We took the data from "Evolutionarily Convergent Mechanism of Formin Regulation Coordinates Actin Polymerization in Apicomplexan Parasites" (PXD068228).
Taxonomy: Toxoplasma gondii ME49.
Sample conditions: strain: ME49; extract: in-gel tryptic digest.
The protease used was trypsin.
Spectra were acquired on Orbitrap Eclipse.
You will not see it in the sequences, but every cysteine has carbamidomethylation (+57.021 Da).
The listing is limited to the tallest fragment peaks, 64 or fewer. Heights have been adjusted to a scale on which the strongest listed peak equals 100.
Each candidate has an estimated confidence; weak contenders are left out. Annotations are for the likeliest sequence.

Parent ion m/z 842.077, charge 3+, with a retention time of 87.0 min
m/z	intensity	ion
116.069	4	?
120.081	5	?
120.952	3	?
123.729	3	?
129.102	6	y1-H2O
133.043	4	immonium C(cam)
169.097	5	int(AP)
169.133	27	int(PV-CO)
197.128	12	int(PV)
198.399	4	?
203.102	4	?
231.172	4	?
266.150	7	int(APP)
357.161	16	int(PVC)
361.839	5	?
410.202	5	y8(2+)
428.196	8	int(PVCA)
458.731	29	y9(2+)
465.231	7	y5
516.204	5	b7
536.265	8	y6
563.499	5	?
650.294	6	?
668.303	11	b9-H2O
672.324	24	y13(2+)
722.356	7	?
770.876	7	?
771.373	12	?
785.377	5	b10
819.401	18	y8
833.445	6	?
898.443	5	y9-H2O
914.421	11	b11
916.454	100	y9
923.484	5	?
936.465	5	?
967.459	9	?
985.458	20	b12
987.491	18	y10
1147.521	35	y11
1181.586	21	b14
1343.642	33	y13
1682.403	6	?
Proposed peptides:
- GGGDASAGLVEAPVPVCAPPWAGSSSK [0.90]
Modified residues: only the fixed ones
Molecular formula: C109H170N30O37S
Calculated mass: 2523.2064 Da
Intensity explained: 81%
Protein match: SANT domain-containing protein (TGME49_237520, S8GDT4)
Protein's organism: Toxoplasma gondii
Order not fixed by the main ion series: G1-A7, G8-V10, P13-V14, P15-V16, P20-W21, G23-K27